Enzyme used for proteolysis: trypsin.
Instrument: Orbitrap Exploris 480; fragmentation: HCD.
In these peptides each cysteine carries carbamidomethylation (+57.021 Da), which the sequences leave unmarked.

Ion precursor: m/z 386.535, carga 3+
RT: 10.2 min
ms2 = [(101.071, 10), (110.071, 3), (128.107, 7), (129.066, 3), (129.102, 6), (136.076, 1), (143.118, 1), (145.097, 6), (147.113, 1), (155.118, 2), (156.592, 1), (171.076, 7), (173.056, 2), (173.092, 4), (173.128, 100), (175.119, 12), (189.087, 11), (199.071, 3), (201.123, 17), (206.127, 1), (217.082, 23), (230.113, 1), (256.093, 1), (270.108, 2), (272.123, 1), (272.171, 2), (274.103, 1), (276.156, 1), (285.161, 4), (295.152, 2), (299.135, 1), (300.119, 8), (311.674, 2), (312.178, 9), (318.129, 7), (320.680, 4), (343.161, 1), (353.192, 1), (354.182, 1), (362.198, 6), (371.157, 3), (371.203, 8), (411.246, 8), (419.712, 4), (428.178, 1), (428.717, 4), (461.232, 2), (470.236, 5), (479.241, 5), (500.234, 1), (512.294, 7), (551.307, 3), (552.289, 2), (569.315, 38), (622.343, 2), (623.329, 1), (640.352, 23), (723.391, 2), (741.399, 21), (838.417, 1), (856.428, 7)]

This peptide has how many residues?
The peptide has 11 residues.

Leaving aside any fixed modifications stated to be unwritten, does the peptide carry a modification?
No reportable modification.

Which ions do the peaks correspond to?
101.071 is int(AG-CO); 110.071 is Imm-H; 129.066 is int(AG); 145.097 is int(TA-CO); 156.592 is y2++; 173.092 is int(TA); 173.128 is a2; 175.119 is y1; 189.087 is int(TD-CO); 199.071 is int(TD-H2O); 201.123 is b2; 206.127 is y3++; 217.082 is int(TD); 230.113 is int(TAG); 276.156 is y5-H2O++; 285.161 is y5++; 295.152 is y2-NH3; 300.119 is int(TDT-H2O); 311.674 is y6-H2O++; 312.178 is y2; 318.129 is int(TDT); 320.680 is y6++; 362.198 is y7-H2O++; 371.203 is y7++; 411.246 is y3; 419.712 is y8-H2O++; 428.717 is y8++; 470.236 is y9-H2O++; 479.241 is y9++; 500.234 is b5-H2O; 512.294 is y4; 551.307 is y5-H2O; 552.289 is y5-NH3; 569.315 is y5; 622.343 is y6-H2O; 623.329 is y6-NH3; 640.352 is y6; 723.391 is y7-H2O; 741.399 is y7; 838.417 is y8-H2O; 856.428 is y8

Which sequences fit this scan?
1) TVTDTAGTVHR - 0.99

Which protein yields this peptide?
Thioredoxin reductase (trxB, A0AA37BYL7, Streptomyces albidoflavus), residues 95 to 105.

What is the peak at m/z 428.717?
The ion y8++ gives the peak at m/z 428.717; it corresponds to the last 8 residues (DTAGTVHR), charge 2+.

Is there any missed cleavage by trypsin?
Missed sites: 0.